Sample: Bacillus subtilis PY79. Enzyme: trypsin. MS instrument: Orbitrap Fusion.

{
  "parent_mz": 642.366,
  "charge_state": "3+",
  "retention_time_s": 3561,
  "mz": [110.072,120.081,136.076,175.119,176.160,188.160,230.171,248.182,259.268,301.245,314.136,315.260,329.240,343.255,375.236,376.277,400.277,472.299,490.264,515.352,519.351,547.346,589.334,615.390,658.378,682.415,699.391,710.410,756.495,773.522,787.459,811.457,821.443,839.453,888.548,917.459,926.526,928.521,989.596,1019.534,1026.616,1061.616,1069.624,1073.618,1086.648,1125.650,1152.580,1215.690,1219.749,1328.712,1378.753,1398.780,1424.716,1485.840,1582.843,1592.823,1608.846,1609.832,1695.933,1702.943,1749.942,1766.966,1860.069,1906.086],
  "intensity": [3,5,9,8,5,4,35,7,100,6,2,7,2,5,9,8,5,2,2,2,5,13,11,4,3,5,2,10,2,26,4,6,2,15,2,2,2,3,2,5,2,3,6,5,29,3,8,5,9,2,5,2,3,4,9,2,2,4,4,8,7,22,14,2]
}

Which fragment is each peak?
120.081 (immonium F) | 136.076 (immonium Y) | 175.119 (y1+) | 230.171 (whole tag) | 314.136 (internal PTD) | 315.260 (a1+) | 343.255 (b1+) | 400.277 (b2+) | 515.352 (y2-NH3+) | 519.351 (a3+) | 547.346 (b3+) | 682.415 (a4+) | 710.410 (b4+) | 756.495 (y4-NH3+) | 773.522 (y4+) | 811.457 (a5+) | 821.443 (b5-H2O+) | 839.453 (b5+) | 888.548 (y5+) | 989.596 (y6+) | 1019.534 (b7-H2O+) | 1069.624 (y7-NH3+) | 1086.648 (y7+) | 1152.580 (b8+) | 1215.690 (y8+) | 1378.753 (y9+) | 1582.843 (y11+)

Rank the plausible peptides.
(tmt)-LGFYEPTDIQK(tmt)R, probability 99%

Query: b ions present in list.
b1, b2, b3, b4, b5 and b8.